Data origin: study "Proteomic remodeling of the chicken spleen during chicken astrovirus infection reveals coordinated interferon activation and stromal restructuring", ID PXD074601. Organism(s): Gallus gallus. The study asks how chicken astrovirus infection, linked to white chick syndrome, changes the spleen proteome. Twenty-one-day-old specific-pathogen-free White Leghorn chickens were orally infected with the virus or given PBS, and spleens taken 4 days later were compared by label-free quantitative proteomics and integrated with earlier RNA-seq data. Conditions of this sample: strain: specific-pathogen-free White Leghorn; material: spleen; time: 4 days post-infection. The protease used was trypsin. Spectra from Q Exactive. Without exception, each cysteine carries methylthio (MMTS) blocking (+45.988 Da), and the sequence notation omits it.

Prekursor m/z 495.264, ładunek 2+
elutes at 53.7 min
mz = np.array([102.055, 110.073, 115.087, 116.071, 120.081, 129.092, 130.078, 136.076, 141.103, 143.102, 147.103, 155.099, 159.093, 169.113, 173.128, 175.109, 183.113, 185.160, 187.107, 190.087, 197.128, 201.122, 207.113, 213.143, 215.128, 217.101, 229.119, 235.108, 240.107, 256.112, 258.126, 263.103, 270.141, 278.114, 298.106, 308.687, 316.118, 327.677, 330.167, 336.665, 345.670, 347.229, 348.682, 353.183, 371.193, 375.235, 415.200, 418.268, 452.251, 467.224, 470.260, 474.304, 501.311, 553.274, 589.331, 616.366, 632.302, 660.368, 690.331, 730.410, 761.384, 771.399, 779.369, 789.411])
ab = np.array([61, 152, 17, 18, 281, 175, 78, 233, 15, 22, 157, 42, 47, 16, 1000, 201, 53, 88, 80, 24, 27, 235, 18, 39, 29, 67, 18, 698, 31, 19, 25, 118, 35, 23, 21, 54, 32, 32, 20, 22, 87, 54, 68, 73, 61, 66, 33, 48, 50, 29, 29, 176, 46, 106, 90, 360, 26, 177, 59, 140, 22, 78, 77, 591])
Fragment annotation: 375.24: y(3) +LSR, 474.30: y(4) +V, 589.33: y(5) +D, 660.37: y(6) +A, 789.41: y(7) +E, 201.12: b(2) +TV, 330.17: b(3) +E, 771.40: y(7)-H2O, 183.11: b(2)-H2O, 173.13: a(2), 102.06: Imm-E
Call: TVEADVLSR
Probability: 0.90
Chemical formula: C41H72N12O16
Monoisotopic mass: 988.5189 Da
Backbone bonds with an ion: 5 of 8
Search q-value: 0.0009
Protein match: BOS complex subunit NCLN (NCLN, Q5ZJH2)
Protein positions: 73-81